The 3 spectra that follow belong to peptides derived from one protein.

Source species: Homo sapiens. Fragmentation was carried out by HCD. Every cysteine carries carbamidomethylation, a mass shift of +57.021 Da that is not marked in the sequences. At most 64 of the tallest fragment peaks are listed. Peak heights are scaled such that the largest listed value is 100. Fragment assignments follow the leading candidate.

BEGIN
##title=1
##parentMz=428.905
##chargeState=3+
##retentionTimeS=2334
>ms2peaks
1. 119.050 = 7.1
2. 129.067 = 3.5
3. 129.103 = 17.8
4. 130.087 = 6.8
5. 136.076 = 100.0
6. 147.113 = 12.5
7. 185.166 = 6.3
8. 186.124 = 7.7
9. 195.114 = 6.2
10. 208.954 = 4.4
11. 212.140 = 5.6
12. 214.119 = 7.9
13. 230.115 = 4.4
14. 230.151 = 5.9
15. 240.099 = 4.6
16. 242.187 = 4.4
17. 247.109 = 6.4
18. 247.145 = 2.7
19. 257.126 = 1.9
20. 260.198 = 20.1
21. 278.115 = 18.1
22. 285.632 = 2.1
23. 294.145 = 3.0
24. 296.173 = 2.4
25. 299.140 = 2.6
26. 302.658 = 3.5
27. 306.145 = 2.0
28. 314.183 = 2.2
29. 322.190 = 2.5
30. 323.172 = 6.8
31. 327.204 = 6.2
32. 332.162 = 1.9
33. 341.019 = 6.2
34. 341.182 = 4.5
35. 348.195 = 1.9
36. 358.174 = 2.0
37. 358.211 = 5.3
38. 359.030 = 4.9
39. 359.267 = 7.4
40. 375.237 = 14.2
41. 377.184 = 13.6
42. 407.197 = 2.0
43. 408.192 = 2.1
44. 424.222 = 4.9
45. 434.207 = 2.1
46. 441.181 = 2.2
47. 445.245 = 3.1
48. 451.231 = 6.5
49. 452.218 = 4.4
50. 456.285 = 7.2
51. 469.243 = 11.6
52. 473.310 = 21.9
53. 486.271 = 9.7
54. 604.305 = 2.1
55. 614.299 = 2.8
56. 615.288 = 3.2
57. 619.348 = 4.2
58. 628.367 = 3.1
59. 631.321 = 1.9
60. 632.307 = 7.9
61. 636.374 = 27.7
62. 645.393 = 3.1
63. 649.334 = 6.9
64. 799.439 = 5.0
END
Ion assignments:
m/z 129.10: y1-H2O+
m/z 130.09: y1-NH3+
m/z 136.08: Imm-Y
m/z 147.11: y1+
m/z 186.12: int NV-CO
m/z 212.14: b2-H2O+
m/z 214.12: int NV
m/z 230.12: int TQ
m/z 230.15: b2+
m/z 242.19: y2-H2O+
m/z 257.13: int QQ
m/z 260.20: y2+
m/z 278.12: int YN
m/z 327.20: int NVL
m/z 341.18: b3-NH3+
m/z 358.17: int TQQ
m/z 358.21: b3+
m/z 359.27: y3+
m/z 377.18: int YNV
m/z 441.18: int YYN
m/z 456.29: y4-NH3+
m/z 469.24: b4-NH3+
m/z 473.31: y4+
m/z 486.27: b4+
m/z 619.35: y5-NH3+
m/z 631.32: b5-H2O+
m/z 632.31: b5-NH3+
m/z 636.37: y5+
m/z 649.33: b5+
m/z 799.44: y6+
Sequence: KTQQYYNVLK
Conf.: high, 99%

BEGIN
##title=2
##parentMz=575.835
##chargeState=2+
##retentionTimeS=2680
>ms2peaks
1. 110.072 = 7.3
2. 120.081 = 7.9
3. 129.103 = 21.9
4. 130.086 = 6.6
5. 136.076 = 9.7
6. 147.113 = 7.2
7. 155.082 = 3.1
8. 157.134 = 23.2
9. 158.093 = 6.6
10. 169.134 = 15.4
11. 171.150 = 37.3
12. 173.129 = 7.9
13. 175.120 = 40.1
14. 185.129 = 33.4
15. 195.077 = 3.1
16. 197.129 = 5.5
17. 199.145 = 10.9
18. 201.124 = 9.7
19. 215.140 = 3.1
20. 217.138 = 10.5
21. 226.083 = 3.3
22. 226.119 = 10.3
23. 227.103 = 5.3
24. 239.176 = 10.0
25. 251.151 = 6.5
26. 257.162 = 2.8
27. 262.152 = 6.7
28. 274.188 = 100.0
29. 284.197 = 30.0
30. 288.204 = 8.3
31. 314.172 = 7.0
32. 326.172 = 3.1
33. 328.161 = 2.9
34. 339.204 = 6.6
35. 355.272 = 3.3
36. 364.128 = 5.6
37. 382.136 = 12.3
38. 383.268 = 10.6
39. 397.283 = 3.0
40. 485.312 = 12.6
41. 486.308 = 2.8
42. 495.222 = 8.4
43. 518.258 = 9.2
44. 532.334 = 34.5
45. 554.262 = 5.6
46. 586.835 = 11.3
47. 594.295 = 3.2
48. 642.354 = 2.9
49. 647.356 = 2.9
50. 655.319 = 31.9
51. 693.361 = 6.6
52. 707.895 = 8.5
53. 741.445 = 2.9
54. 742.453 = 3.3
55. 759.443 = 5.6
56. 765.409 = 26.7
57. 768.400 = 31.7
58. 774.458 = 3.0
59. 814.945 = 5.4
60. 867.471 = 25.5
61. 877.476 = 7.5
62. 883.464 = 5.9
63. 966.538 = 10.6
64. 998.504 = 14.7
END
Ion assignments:
m/z 110.07: Imm-H
m/z 157.13: a2+
m/z 158.09: y1-NH3+
m/z 171.15: int VV-CO
m/z 175.12: y1+
m/z 185.13: b2+
m/z 199.15: int VV
m/z 251.15: int LH
m/z 257.16: y2-NH3+
m/z 274.19: y2+
m/z 284.20: b3+
m/z 328.16: y5++
m/z 355.27: a4+
m/z 364.13: int HED-H2O
m/z 382.14: int HED
m/z 383.27: b4+
m/z 495.22: int LHED
m/z 518.26: y4+
m/z 655.32: y5+
m/z 768.40: y6+
m/z 867.47: y7+
m/z 877.48: b8+
m/z 966.54: y8+
Sequence: ALVVLHEDVR
Conf.: high, 99%

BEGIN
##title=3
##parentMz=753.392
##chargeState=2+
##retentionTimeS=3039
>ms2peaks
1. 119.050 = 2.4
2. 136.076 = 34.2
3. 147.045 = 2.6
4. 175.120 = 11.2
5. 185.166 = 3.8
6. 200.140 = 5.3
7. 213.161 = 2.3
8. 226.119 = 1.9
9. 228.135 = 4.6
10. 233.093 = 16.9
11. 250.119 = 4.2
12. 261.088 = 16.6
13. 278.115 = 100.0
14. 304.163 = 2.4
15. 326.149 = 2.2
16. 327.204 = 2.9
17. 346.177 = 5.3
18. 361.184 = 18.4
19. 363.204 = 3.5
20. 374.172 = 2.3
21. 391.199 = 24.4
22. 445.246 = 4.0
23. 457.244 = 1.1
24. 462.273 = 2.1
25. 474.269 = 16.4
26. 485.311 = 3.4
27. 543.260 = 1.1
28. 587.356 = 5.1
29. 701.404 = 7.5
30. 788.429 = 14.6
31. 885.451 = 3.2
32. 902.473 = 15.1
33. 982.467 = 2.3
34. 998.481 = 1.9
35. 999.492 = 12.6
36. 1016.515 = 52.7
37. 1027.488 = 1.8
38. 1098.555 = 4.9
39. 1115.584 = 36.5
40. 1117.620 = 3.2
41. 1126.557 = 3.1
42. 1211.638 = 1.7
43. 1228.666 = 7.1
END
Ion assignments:
m/z 136.08: Imm-Y
m/z 175.12: y1+
m/z 185.17: int IV-CO
m/z 200.14: int NI-CO
m/z 213.16: int IV
m/z 228.14: int NI
m/z 250.12: a2+
m/z 261.09: b2-NH3+
m/z 278.12: b2+
m/z 304.16: y2+
m/z 327.20: int NIV
m/z 361.18: y3+
m/z 363.20: a3+
m/z 374.17: b3-NH3+
m/z 391.20: b3+
m/z 457.24: y4-NH3+
m/z 474.27: y4+
m/z 587.36: y5+
m/z 701.40: y6+
m/z 788.43: y7+
m/z 885.45: y8-NH3+
m/z 902.47: y8+
m/z 999.49: y9-NH3+
m/z 1016.52: y9+
m/z 1098.56: y10-NH3+
m/z 1115.58: y10+
m/z 1211.64: y11-NH3+
m/z 1228.67: y11+
Sequence: YNIVNNSNILGER
Conf.: high, 99%

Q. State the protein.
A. Medium-chain acyl-CoA ligase ACSF2, mitochondrial (ACSF2, Q96CM8).

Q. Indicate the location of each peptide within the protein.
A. ALVVLHEDVR (90-99), KTQQYYNVLK (182-191), YNIVNNSNILGER (278-290).

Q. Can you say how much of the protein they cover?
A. Of 615 residues, they cover 33 (5%).